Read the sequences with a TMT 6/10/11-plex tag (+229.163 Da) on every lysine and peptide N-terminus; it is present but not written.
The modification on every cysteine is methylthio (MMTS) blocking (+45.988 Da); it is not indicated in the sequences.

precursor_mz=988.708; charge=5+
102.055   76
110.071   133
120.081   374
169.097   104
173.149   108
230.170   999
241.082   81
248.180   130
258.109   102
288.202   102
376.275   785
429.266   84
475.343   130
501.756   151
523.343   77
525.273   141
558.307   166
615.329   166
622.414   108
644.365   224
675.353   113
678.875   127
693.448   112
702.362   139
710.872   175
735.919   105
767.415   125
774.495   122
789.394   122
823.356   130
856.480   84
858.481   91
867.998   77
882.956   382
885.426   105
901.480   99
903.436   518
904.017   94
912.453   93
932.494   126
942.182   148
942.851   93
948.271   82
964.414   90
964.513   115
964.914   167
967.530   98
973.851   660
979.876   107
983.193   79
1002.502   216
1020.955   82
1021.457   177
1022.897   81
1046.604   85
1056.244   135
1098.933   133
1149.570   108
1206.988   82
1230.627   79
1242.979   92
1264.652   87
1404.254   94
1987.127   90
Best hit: AGAEGSSNVFSM(+15.99)FDQTQIQEFKEAFTVIDQNRDGIIDK
ID confidence: good
Chemical formula: C208[13C]12H343N52[15N]3O71S; Theoretical neutral mass: 4938.4954 Da; Backbone bonds with an ion: 18 of 37; Source protein: Myosin regulatory light chain 11 (Myl11, P97457); Protein positions: 10-47; Order not fixed by the main ion series: A1-A3, S11-D14, T16-Q17, Q19-E20, F21-E23, A24-F25, T26-D29, Q30-D33, G34-D37
Marked peaks:
* 376.275 = y1
* 774.495 = y5
* 644.365 = y9(2+)
* 858.481 = y13(2+)
* 967.530 = y15(2+)
* 856.480 = y18(3+)
* 942.182 = y20(3+)
* 979.876 = y21(3+)
* 1056.244 = y23(3+)
* 1098.933 = y24(3+)
* 429.266 = b3
* 558.307 = b4
* 615.329 = b5
* 702.362 = b6
* 789.394 = b7
* 903.436 = b8
* 1002.502 = b9
* 1149.570 = b10
* 1404.254 = y20-NH3(2+)
* 885.426 = b8-H2O
* 258.109 = GAE internal
* 102.055 = immonium E
* 120.081 = immonium F
* 230.170 = intact tag

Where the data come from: The analysed material came from Mus musculus. The sample: strain: C57BL/6J; material: quadriceps muscle; extract: TiO2 phosphopeptide enrichment (acetyl-lysine flow-through); sex: female; mixed groups: young, aged, aged + Corylin, pooled reference. Proteolysis was carried out with trypsin. The measurements were made on Orbitrap Fusion Lumos.